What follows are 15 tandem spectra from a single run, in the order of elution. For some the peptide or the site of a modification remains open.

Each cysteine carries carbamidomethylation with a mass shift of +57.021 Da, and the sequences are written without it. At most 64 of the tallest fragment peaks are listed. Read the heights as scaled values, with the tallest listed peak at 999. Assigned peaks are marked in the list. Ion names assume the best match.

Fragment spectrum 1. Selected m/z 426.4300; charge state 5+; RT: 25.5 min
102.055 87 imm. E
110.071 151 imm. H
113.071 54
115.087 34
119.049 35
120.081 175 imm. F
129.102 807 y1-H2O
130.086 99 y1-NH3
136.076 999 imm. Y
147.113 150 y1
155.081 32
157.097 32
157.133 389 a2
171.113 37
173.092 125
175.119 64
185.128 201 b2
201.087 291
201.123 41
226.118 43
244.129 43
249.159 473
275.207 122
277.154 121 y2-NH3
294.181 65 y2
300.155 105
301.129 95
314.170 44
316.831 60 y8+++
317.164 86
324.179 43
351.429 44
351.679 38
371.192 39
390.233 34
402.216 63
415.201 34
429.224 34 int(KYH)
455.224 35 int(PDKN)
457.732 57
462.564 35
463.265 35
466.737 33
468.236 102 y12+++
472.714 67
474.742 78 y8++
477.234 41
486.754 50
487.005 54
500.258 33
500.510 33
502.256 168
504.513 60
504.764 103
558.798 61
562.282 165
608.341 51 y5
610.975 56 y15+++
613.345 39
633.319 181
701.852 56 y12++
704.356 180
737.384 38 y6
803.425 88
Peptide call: LALKYHPDKNPNEGEKFK
Confidence: 90%
Modifications: none
Protein match: DnaJ homolog subfamily A member 1 (DNAJA1, P31689)

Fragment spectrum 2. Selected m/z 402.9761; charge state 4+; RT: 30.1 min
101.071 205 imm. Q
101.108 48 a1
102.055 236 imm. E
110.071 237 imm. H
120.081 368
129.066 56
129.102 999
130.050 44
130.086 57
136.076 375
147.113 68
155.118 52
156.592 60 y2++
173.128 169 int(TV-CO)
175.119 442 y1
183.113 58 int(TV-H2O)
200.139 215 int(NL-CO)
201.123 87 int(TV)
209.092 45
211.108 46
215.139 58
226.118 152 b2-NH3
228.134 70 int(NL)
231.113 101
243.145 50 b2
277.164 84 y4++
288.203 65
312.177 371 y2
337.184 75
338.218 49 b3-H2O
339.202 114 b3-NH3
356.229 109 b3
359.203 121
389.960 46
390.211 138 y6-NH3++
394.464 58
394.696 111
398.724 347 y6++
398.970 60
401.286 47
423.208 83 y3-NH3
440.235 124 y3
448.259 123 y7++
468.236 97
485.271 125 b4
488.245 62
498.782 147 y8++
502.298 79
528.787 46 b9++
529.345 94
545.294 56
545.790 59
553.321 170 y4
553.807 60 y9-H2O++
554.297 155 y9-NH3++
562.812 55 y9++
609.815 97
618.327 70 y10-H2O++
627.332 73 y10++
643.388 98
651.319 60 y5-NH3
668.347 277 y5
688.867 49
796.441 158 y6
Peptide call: KNLEQTVKDLQHR
Confidence: 99%
Modifications: none

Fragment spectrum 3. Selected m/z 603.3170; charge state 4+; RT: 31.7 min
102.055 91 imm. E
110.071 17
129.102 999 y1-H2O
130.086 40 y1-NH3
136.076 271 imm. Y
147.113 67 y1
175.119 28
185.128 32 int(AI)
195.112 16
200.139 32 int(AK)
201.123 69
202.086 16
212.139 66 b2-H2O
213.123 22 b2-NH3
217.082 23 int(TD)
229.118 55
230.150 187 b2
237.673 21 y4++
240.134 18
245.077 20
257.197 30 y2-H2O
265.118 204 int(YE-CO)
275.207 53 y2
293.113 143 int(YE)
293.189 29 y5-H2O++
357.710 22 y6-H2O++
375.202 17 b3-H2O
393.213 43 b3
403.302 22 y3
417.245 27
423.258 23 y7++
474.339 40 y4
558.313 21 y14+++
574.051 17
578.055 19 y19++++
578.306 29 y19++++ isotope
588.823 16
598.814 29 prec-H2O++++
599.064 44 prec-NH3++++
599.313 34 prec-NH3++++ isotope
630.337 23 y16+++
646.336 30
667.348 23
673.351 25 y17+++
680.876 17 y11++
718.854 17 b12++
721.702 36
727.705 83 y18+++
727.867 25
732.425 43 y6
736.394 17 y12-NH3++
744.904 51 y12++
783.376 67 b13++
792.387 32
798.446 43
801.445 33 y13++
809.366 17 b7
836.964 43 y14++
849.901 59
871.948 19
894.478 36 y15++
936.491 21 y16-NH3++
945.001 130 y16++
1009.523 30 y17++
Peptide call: TKYETDAIQRTEELEEAKKK
Confidence: 99%
Modifications: none

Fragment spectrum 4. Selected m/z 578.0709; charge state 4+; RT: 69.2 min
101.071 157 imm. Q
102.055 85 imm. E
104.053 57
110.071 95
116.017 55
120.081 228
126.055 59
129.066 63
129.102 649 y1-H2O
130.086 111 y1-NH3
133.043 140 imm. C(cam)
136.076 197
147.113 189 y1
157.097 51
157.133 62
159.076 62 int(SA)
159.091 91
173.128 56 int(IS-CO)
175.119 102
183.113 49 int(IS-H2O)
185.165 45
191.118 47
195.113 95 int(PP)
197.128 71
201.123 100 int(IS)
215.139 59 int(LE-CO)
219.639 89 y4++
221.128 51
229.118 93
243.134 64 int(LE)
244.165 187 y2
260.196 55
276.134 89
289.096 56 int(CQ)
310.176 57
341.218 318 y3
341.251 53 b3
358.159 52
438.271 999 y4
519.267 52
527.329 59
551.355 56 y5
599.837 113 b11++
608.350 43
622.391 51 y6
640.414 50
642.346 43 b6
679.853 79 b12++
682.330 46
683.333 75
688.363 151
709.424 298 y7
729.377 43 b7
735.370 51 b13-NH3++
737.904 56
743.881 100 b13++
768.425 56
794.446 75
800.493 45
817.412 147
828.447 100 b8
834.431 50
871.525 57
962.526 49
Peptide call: KVLEGDSVKLECQISAIPPPK with an M+1 precursor
Confidence: 90%
Modifications: only the fixed ones
Protein match: Myotilin (MYOT, Q9UBF9)

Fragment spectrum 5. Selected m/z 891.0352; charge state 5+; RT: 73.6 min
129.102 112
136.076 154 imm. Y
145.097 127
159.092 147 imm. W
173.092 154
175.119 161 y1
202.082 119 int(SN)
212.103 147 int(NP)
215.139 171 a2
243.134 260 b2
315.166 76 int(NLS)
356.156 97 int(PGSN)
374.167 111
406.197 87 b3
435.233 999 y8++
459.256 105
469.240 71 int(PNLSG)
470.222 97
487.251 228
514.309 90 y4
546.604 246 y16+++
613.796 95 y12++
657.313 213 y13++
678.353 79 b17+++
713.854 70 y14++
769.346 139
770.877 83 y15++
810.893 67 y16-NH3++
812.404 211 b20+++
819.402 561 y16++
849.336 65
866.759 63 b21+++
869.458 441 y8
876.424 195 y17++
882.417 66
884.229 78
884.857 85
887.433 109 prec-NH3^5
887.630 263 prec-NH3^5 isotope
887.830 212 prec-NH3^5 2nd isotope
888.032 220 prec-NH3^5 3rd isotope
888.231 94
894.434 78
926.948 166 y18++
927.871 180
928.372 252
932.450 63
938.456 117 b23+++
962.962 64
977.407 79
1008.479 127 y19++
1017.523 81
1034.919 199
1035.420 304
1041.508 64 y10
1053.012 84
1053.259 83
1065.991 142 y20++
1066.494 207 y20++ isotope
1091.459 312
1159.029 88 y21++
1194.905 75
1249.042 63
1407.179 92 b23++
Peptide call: IEYAKPTRLNVFKNDQDTWDYTNPNLSGQGDPGSNPNKR with an M+1 precursor
Confidence: 85%
Modifications: none
Protein match: Heterogeneous nuclear ribonucleoprotein L (HNRNPL, P14866)

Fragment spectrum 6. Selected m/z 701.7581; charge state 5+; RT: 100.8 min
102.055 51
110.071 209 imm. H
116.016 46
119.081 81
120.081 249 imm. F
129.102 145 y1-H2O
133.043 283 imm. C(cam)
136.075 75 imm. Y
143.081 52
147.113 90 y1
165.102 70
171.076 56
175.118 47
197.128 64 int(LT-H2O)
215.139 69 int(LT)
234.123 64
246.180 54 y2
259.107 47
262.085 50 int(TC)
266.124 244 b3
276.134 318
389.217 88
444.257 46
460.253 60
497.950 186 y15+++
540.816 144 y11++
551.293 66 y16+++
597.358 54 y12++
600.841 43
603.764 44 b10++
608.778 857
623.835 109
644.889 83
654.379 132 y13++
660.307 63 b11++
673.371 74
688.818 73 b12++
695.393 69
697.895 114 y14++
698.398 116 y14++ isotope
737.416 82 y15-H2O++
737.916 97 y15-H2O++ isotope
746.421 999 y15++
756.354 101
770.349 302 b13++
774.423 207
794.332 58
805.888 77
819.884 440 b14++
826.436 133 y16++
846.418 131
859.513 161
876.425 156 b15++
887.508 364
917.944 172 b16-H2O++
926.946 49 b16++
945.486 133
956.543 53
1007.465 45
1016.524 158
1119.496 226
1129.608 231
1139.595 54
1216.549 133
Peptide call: AGHPFMWNQHLGYVLTCPSNLGTGLRGGVHVK with an M+1 precursor
Confidence: 90%
Modifications: only the fixed ones
Protein match: Creatine kinase M-type (CKM, P06732)

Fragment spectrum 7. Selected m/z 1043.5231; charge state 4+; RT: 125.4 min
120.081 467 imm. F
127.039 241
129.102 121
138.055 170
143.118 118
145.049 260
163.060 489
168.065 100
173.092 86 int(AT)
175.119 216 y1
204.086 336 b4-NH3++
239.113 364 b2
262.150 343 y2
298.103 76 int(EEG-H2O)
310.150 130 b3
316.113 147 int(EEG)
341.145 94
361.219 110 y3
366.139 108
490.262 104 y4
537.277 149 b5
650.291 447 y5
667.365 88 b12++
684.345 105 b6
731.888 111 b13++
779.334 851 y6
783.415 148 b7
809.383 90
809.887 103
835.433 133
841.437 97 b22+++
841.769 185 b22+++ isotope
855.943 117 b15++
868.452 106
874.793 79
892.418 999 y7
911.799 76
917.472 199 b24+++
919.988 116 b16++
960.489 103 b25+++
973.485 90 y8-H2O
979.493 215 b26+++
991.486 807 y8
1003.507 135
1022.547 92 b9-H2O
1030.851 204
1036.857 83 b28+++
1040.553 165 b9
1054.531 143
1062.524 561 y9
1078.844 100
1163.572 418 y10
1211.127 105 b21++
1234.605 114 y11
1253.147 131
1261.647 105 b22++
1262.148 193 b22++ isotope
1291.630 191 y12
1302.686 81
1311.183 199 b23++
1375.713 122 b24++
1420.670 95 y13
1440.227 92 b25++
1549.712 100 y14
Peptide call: THANLFVKEPPVEFTKPLEDQTVEEGATAVLECEVSR with an M+1 precursor
Confidence: 90%
Modifications: only the fixed ones
Protein match: Titin (TTN, Q8WZ42)

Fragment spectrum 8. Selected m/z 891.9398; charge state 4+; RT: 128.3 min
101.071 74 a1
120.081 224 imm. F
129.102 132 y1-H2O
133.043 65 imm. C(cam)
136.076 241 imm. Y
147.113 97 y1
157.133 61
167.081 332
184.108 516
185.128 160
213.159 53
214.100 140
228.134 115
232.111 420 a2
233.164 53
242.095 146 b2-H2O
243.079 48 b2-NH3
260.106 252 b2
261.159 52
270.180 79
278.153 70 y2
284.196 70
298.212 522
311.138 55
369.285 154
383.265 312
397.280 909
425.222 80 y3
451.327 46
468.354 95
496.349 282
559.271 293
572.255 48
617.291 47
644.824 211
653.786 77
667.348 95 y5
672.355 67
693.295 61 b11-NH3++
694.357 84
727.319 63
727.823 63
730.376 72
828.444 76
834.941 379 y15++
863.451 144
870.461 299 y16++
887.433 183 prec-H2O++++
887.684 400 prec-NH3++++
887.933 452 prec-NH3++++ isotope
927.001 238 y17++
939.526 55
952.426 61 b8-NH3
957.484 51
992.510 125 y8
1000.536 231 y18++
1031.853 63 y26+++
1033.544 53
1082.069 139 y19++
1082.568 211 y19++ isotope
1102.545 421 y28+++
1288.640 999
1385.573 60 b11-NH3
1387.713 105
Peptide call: QMPDNRVQCCLYFIAPSGHGLKPLDIEFMK
Confidence: 90%
Modifications: only the fixed ones
Protein match: Septin-7 (SEPTIN7, Q16181)

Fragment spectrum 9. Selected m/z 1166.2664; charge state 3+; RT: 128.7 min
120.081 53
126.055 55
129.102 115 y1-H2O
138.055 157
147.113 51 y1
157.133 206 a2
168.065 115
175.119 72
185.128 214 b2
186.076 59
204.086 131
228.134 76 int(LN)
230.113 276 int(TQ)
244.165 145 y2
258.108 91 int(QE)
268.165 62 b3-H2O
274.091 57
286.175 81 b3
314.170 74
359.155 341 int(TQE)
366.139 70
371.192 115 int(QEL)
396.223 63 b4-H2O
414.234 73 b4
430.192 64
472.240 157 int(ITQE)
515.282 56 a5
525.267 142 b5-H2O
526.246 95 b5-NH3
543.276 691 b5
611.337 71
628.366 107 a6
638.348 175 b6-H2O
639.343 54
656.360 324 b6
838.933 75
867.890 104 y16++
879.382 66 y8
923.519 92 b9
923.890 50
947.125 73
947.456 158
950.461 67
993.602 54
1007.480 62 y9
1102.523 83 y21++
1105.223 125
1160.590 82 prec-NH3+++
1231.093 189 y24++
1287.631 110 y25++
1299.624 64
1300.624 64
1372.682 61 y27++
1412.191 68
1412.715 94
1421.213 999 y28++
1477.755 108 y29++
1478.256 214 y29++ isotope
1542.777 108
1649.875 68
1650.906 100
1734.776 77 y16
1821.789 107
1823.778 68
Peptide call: AITQELPGLLGSLGLGKNPGALNCDKTGCSETPK
Confidence: 90%
Modifications: only the fixed ones
Protein match: Sarcalumenin (SRL, Q86TD4)

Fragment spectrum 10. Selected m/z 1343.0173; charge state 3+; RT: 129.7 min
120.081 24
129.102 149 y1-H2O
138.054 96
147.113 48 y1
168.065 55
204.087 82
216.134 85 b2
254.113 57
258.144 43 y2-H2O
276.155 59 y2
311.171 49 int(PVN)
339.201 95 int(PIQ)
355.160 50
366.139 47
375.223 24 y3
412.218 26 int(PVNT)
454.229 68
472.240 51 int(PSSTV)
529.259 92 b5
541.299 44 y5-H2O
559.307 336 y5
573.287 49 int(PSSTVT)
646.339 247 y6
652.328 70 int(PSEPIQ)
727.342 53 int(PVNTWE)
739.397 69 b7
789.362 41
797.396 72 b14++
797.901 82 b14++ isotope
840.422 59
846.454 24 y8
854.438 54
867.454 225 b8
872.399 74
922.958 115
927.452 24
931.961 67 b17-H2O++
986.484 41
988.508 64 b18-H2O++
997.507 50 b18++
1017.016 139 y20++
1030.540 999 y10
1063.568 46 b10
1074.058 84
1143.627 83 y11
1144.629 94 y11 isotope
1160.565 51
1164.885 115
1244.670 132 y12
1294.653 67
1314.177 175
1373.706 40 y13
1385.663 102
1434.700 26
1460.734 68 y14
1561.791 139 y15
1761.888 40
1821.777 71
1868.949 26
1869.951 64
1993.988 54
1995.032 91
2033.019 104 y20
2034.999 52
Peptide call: SKPSEPIQPVNTWEISSLPSSTVTSETLPSSLSPSVEK with an M+1 precursor
Confidence: 65%
Not ruled out: SKPSEPIQPVN(+0.98)TWEISSLPSSTVTSETLPSSLSPSVEK (25%)
A deamidated peptide is hard to tell from a heavier isotope of the unmodified one.
Protein match: Disks large homolog 1 (DLG1, Q12959)

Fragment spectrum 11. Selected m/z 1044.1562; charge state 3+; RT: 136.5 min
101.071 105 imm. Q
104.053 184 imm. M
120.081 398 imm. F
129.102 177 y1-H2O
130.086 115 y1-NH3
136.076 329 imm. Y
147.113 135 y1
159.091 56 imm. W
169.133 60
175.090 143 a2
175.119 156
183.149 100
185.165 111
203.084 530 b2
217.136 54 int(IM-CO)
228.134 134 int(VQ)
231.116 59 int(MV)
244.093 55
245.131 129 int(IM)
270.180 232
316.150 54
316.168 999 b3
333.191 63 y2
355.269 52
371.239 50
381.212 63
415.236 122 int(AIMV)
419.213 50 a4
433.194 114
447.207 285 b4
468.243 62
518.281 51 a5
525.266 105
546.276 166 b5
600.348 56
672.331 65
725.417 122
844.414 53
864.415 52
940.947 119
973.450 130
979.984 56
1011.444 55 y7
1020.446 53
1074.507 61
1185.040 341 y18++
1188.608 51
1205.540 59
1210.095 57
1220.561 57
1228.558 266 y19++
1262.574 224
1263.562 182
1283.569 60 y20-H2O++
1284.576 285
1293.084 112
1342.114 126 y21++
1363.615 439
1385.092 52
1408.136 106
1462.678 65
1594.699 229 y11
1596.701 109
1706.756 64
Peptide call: MAIMVQSPMFDGKVPHWYHFSCFWK with an M+1 precursor
Confidence: 90%
Modifications: only the fixed ones
Protein match: Poly [ADP-ribose] polymerase 1 (PARP1, P09874)

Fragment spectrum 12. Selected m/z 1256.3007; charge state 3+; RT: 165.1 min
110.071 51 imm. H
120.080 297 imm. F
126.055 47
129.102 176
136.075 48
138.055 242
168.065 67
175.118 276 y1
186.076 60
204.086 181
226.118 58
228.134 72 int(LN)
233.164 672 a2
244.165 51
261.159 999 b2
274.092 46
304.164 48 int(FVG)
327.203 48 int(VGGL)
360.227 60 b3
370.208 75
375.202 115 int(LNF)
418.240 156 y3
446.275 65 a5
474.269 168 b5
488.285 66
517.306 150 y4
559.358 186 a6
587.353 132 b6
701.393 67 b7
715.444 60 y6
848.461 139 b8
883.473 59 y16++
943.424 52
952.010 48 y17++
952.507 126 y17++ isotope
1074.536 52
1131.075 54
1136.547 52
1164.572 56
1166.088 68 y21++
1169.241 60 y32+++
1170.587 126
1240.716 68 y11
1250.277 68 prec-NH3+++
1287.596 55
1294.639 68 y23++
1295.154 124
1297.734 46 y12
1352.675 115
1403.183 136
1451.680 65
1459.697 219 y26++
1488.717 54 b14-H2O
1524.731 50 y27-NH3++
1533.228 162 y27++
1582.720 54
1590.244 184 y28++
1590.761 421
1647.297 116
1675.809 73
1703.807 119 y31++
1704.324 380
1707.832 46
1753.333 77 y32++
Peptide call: LFVGGLNFNTDEQALEDHFSSFGPISEVVVVKDR with an M+1 precursor
Confidence: 70%
Not ruled out: LFVGGLNFNTDEQ(+0.98)ALEDHFSSFGPISEVVVVKDR (15%)
Protein match: RNA-binding protein 3 (RBM3, P98179)

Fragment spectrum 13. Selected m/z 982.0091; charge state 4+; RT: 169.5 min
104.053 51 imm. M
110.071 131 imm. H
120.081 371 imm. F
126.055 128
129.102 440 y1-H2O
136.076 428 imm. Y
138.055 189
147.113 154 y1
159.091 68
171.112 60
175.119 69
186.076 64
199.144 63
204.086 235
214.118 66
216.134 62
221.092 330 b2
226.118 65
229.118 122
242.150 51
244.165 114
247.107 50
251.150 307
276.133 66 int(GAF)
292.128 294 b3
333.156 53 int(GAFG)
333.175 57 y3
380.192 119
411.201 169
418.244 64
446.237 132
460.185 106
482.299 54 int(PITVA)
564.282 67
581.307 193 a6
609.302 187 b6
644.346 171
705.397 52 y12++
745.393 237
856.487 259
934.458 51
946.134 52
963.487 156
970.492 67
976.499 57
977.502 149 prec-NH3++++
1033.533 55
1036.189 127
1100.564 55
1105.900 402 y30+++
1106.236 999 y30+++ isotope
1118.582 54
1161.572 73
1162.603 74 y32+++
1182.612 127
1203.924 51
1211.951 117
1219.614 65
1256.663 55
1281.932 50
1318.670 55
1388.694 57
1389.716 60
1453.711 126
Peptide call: YGAFGLPITVAHVDGQTHMLFGSDRMELLAHLLGEK with an M+1 precursor
Confidence: 60%

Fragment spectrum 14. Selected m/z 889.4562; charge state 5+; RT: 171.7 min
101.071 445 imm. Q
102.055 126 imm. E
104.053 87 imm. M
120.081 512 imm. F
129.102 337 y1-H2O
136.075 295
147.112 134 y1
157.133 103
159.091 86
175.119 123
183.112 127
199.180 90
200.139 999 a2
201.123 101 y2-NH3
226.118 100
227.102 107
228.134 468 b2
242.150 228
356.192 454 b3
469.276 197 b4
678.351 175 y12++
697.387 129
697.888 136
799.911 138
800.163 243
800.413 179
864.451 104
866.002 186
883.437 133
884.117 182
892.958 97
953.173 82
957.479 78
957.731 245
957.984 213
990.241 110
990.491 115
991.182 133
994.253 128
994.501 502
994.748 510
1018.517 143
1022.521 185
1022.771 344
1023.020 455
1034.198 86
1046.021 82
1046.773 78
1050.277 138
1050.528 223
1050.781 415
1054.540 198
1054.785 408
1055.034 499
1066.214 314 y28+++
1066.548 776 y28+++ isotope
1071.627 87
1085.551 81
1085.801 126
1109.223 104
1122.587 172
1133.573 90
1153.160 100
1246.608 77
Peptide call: NLQLFMENKQPEDDLFDRLNTGILNKHLQDLMEGLTAK with an M+1 precursor
Confidence: 40%
Not ruled out: NLQLFMENKQPEDDLFDRLNTGILN(+0.98)KHLQDLMEGLTAK (15%)
A deamidated peptide is hard to tell from a heavier isotope of the unmodified one.

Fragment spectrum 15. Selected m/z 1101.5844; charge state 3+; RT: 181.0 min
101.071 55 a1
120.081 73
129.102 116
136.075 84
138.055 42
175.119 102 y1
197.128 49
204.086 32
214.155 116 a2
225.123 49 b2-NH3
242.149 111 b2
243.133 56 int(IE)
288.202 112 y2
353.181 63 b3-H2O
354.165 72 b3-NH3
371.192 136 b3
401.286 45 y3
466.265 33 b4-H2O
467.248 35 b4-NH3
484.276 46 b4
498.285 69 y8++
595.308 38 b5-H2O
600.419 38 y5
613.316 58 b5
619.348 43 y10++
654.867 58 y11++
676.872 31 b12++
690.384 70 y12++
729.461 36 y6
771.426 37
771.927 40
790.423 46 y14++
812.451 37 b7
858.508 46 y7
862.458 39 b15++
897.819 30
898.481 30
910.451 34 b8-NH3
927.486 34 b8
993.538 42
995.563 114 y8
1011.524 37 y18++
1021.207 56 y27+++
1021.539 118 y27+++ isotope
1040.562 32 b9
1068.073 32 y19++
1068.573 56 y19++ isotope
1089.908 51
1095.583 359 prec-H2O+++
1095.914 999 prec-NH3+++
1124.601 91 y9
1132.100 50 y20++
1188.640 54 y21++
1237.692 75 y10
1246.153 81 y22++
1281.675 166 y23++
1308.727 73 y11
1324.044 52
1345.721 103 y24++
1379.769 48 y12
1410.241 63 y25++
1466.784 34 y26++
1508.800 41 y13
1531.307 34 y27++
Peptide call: QIELEKADIQLALEEAEAALEHEEAKILR
Confidence: 99%
Modifications: none
Protein match: Myosin-3 (MYH3, P11055)

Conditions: Sample origin: Homo sapiens. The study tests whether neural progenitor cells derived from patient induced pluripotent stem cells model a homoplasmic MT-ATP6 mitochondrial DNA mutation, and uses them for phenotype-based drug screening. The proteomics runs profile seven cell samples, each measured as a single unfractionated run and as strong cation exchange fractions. The peptides come from proteins digested with trypsin. Ion dissociation was performed by HCD.